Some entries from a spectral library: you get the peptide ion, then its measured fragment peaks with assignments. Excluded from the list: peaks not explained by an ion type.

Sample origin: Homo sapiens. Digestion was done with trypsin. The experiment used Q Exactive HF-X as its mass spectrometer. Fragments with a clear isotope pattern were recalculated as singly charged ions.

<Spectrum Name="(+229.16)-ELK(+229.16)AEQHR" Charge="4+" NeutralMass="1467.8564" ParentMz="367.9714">
<mz>102.05 110.07 112.09 156.59 158.09 175.12 212.11 230.17 312.18 331.22 423.21 440.24 569.28 801.56 829.55 872.60 900.59 1001.64 1029.63</mz>
<i>9 36 7 7 8 43 6 100 16 9 12 13 5 26 58 21 21 11 11</i>
<ion>"imm E" "imm H" "imm R-NH3" "y2^2" "y1-NH3" "y1" "y3-NH3^2" "whole tag" "y2" "a1" "y3-NH3" "y3" "y4" "a3" "b3" "a4" "b4" "a5" "b5"</ion>
</Spectrum>
Match confidence: 0.99